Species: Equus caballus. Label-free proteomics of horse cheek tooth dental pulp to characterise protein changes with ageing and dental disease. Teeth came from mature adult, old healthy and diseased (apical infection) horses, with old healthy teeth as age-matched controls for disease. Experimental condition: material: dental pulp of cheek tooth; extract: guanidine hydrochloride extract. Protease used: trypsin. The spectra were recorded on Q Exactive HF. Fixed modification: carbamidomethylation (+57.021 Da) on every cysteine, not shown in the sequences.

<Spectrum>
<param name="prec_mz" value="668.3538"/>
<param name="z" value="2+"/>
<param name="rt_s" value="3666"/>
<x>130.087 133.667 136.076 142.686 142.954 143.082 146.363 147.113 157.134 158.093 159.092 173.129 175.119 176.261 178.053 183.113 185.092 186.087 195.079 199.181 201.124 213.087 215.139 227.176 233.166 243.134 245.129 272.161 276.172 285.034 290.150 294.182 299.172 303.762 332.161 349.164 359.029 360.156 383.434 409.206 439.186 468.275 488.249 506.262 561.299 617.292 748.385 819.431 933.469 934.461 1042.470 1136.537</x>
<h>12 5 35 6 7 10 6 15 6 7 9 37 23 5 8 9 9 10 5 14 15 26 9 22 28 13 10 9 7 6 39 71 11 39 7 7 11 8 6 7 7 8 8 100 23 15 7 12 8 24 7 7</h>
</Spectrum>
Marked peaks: y1-17 (130.087), b2 (143.082), y1 (147.113), y2-18 (276.172), b3 (290.150), y2 (294.182), LNA internal (299.172), PDF internal (360.156), y3 (409.206), y4-18 (488.249), y4 (506.262), y5-18 (617.292), y6 (748.385), y7 (819.431), y8 (933.469)
Ranking:
1. AAFLNALEPDFK | almost certain, 99%
Theoretical neutral mass: 1334.6871 Da
Mass error: +4.5 ppm
Intensity explained: 40%
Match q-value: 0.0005
Source protein: Dystroglycan 1 (DAG1, A0A9L0RPA3)
Protein positions: 705-716
Measured neutral mass: 1334.693 Da
Order taken from the database: L7-E8